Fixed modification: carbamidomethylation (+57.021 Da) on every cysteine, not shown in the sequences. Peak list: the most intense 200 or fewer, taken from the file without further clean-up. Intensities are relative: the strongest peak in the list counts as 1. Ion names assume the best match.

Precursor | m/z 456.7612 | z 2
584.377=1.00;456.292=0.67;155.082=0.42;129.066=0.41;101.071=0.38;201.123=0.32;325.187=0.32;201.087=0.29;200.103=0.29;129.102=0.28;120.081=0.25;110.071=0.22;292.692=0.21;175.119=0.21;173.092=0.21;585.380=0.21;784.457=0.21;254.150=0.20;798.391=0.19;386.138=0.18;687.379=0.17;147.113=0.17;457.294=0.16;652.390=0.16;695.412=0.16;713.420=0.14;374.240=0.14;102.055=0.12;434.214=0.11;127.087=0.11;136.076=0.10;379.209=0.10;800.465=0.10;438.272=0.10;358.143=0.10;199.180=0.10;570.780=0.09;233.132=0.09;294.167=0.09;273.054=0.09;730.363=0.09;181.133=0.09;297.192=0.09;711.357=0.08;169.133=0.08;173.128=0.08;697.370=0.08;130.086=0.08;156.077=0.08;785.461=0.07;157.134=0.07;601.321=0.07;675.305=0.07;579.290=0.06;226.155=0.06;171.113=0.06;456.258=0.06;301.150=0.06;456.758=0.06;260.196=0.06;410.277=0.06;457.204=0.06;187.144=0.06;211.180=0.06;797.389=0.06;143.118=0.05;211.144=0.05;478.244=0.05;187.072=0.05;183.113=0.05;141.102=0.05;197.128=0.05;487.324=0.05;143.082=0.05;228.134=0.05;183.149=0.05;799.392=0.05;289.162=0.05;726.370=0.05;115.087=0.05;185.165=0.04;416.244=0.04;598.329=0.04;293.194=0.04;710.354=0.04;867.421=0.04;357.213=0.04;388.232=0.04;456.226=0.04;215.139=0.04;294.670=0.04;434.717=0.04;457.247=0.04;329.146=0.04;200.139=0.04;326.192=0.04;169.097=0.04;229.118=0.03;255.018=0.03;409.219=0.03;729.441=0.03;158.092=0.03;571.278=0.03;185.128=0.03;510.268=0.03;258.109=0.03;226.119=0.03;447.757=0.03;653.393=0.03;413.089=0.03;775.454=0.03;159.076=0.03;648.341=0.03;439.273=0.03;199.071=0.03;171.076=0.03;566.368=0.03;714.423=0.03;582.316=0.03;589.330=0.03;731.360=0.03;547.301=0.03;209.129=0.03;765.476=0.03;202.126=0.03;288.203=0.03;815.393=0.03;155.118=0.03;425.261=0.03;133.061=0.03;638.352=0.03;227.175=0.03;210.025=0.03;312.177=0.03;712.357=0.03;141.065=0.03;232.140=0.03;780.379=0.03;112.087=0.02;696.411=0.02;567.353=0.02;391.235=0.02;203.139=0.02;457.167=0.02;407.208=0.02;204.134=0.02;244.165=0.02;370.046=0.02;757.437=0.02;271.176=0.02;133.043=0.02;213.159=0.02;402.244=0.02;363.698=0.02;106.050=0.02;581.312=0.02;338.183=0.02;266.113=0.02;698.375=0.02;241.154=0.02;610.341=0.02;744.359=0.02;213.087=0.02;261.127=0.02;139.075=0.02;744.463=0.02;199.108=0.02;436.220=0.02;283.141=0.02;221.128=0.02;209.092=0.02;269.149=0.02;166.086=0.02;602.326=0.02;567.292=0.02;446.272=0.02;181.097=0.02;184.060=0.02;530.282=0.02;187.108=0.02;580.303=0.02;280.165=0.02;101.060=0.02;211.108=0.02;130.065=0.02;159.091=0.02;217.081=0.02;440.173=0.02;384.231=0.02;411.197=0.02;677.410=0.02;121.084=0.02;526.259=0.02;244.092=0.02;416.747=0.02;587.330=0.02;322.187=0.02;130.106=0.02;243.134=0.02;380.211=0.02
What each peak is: a2 = 101.07, E immonium = 102.06, b2 = 129.07, y1-H2O = 129.10, y1-NH3 = 130.09, y1-H2O iso1 = 130.11, y1 = 147.11, b3 = 200.10, y4²⁺ = 244.17, y2 = 260.20, y5²⁺ = 292.69, y5²⁺ iso1 = 293.19, a4 = 301.15, PLN internal = 325.19, PLN internal iso1 = 326.19, b4 = 329.15, y6²⁺ = 357.21, y3 = 374.24, PLNL internal = 438.27, PLNL internal iso1 = 439.27, precursor-H2O²⁺ = 447.76, precursor²⁺ = 456.76, y4 = 487.32, y5-NH3 = 567.35, y5 = 584.38, y5 iso1 = 585.38, y6-H2O = 695.41, y6-H2O iso1 = 696.41, y6 = 713.42, y6 iso1 = 714.42, y7 = 784.46, y7 iso1 = 785.46
Leading candidate: GAAEPLNLK
How sure: very high
Theoretical neutral mass: 911.5076 Da
Error: +0.2 ppm
Cleavages seen: 7 of 8
Neutral mass: 911.508 Da
Order not fixed by the main ion series: G1-A2

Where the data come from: Peptides were generated by digestion with trypsin. Note that the data were acquired on Orbitrap Exploris 480 with HCD fragmentation.